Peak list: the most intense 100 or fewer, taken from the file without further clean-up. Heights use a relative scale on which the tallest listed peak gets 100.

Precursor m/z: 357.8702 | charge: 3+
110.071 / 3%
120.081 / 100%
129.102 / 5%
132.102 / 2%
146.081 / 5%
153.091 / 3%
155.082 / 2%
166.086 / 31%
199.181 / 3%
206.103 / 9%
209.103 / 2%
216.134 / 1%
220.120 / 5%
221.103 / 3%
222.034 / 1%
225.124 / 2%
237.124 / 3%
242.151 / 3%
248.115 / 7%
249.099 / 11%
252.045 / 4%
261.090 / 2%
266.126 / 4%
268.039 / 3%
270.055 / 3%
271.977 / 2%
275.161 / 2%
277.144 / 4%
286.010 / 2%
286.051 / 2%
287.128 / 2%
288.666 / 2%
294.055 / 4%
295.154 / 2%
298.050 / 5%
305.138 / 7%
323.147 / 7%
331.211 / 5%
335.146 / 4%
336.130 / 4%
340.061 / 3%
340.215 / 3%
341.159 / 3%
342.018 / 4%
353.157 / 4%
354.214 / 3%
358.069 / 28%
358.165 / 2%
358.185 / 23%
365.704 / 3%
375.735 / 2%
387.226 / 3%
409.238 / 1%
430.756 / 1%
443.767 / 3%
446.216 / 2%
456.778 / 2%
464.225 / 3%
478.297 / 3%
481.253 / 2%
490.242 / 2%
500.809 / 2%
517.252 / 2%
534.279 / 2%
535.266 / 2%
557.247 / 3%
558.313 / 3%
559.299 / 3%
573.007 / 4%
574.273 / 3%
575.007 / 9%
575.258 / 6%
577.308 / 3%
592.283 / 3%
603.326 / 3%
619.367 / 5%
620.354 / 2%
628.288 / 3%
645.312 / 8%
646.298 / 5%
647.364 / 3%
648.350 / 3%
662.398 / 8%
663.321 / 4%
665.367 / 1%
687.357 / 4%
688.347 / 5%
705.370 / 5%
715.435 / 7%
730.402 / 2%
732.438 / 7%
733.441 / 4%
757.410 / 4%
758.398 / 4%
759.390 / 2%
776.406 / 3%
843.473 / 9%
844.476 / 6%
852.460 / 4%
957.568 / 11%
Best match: QHSKIIQAF
P(correct): 0.99
Mods: none
Calculated monoisotopic mass: 1070.5873 Da
Error: +1.4 ppm
Matched intensity: 34%
Bonds covered: 6 of 8
Organism: Homo sapiens
Measured neutral mass: 1070.589 Da
Fragment matches: 166.086 = y1, 237.124 = y2, 266.126 = b2, 353.157 = b3, 481.253 = b4, 354.214 = b6 2+, 248.115 = b2-H2O, 249.099 = b2-NH3, 335.146 = b3-H2O, 336.130 = b3-NH3, 464.225 = b4-NH3, 577.308 = b5-NH3, 288.666 = b5-H2O 2+, 409.238 = b7-H2O 2+, 110.071 = imm H, 120.081 = imm F

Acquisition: Species: Homo sapiens. The sample: material: primary tumor tissue (colon); clinical group: colorectal adenocarcinoma; extract: HLA class I peptides (W6/32 immunoprecipitation). Digestion protocol: none (no protease). Instrument of acquisition: Orbitrap Ascend.